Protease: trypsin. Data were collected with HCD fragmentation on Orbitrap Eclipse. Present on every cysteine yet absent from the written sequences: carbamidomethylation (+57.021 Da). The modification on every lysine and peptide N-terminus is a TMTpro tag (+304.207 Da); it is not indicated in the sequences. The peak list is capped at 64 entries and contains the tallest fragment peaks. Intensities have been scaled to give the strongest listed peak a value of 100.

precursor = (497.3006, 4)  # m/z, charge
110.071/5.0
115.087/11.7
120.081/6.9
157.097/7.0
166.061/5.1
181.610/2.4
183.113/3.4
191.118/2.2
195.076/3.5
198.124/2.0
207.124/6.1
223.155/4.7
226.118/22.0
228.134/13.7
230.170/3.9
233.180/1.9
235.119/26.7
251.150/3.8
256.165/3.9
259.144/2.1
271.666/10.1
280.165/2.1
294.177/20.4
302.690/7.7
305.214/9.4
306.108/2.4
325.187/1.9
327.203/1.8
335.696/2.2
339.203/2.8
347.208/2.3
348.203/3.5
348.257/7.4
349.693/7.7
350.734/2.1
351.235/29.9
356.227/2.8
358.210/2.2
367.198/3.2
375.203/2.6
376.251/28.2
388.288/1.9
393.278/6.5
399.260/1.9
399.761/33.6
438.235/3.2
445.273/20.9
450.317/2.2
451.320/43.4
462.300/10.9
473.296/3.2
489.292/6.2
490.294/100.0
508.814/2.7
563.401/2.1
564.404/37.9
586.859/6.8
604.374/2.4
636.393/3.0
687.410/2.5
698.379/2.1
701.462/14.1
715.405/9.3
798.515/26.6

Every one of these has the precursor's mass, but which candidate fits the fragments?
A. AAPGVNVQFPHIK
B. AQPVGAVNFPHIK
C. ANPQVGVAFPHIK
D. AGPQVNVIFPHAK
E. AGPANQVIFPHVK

It is C, ANPQVGVAFPHIK.

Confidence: firm, 99%
Assignments:
110.07	imm. H
120.08	imm. F
157.10	int VG
198.12	int PQ-CO
207.12	int PH-CO
223.16	int HI-CO
226.12	int PQ
228.13	int QV
235.12	int PH
251.15	int HI
256.17	int VGV
305.21	cleaved tag
325.19	int PQV
327.20	int VGVA
348.20	int PHI
348.26	a(1)
351.24	y(3)++
375.20	int GVAF
376.25	b(1)
399.76	y(4)++
451.32	y(1)
462.30	a(2)
473.30	y(5)++
490.29	b(2)
508.81	y(6)++
564.40	y(2)
586.86	y(8)++
636.39	y(9)++
687.41	a(4)
698.38	b(4)-NH3
701.46	y(3)
715.41	b(4)
798.52	y(4)